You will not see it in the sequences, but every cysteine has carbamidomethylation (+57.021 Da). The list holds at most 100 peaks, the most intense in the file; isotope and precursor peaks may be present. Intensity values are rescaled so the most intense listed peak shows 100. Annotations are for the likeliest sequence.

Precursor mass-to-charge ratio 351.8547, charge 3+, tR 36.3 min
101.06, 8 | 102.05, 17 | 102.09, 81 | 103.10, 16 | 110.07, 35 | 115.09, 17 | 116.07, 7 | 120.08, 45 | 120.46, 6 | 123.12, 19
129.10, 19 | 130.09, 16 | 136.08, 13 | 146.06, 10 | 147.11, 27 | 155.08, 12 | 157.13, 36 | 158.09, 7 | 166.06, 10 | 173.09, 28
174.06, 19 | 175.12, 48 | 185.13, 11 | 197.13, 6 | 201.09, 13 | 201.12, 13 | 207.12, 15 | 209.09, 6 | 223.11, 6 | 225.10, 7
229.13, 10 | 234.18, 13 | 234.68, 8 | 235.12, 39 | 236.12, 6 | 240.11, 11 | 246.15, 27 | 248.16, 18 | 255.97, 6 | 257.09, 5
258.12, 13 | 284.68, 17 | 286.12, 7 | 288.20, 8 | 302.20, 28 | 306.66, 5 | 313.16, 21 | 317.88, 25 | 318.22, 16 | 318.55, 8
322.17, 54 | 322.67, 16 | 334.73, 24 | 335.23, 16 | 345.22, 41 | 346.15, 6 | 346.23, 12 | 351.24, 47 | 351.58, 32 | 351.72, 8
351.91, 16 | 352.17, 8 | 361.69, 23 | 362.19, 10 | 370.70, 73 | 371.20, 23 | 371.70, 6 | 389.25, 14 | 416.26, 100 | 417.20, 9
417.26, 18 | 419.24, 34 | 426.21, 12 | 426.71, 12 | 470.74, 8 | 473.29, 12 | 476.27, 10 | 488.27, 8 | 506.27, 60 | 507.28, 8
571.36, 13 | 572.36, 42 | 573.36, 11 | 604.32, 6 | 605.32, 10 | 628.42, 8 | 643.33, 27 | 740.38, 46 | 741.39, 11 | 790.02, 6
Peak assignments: y1 (175.12); y3 (419.24); y4 (506.27); y5 (643.33); y5 2+ (322.17); y6 (740.38); y6 2+ (370.70); y8 2+ (470.74); b2 (185.13); y1-NH3 (158.09); y5-H2O 2+ (313.16); y6-H2O 2+ (361.69); y7-H2O 2+ (426.21); a2 (157.13); imm. E (102.05); imm. H (110.07); imm. F (120.08); y5 2+ iso1 (322.67); y6-H2O 2+ iso1 (362.19); y6 2+ iso1 (371.20); y6 2+ iso2 (371.70); y7-H2O 2+ iso1 (426.71); y4 iso1 (507.28)
Interpretation: LAEPHSPFR (secure, 99%)
Calculated mass: 1052.5403 Da
Explained intensity: 36%
Bonds covered: 7 of 8
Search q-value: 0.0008
From protein: Protocadherin-8 (PCDH8, O95206)
Neutral mass: 1052.542 Da

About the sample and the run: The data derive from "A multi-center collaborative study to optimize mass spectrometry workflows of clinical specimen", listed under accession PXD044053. The sample derives from Homo sapiens. Proteins were cut into peptides with trypsin. The fragments were produced by HCD.